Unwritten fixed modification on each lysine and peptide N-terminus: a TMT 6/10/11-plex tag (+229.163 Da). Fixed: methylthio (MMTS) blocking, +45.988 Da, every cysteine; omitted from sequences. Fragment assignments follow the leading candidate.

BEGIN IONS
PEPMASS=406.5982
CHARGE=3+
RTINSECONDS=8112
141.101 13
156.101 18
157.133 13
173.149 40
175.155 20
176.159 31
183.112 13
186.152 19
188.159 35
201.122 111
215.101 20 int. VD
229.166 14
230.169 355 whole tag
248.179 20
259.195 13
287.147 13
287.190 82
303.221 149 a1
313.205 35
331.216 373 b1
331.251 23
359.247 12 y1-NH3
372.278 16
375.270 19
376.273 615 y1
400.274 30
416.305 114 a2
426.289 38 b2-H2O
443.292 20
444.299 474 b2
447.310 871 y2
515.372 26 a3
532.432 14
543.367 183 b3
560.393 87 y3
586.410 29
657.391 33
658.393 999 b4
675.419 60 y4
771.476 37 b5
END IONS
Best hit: TLVDIAK [highly likely]; or TLVDLAK [less likely]
Chemical formula: C50[13C]8H102N10[15N]2O15
Theoretical neutral mass: 1216.7797 Da
Precursor mass error: -5.7 ppm
Matched intensity: 87%
Cleavages seen: 6 of 6
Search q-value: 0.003
Neutral mass: 1216.773 Da
Order not shown by the fragments: none

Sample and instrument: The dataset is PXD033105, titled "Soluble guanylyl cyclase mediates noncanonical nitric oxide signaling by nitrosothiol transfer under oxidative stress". The study covers Mus musculus and Rattus norvegicus. The protease here was trypsin. Run on Q Exactive HF.